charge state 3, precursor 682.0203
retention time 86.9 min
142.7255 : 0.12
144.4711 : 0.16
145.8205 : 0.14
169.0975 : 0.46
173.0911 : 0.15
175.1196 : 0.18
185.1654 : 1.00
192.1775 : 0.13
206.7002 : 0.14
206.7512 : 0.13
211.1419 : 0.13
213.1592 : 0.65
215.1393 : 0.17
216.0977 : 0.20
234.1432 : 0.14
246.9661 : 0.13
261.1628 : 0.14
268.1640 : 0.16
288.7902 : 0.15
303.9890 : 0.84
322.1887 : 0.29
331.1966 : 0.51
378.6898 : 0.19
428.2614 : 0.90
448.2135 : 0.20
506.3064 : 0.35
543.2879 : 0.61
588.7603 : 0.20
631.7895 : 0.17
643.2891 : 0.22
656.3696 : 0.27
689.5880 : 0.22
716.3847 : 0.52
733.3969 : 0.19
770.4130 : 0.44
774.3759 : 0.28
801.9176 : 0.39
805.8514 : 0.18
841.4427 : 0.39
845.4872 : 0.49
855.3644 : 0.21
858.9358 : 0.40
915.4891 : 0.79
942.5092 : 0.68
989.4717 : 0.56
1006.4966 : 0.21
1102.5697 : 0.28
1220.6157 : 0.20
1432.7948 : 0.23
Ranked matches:
  KACADATLSQITANIDPVGR 90%
Mods: none
Formula: C85H146N26O30S
Cleavages seen: 9 of 19
Observed mass: 2043.039 Da
Interpreted peaks: 175.1196 y1, 428.2614 y4, 543.2879 y5, 656.3696 y6, 770.4130 y7, 841.4427 y8, 942.5092 y9, 774.3759 b8, 989.4717 b10, 1102.5697 b11, 643.2891 b7-18, 378.6898 b8-18^2

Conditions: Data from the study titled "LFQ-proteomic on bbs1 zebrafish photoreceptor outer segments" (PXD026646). The biological source of the sample is Danio rerio. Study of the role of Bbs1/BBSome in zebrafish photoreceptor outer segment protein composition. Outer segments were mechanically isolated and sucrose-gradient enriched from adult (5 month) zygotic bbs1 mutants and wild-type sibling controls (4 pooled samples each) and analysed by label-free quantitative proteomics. Sample details: material: photoreceptor outer segments (retina); genotype: bbs1 knockout; time: adult, 5 months; extract: sucrose gradient enriched outer segments. Protease: trypsin. Recorded with HCD fragmentation (instrument: Q Exactive HF).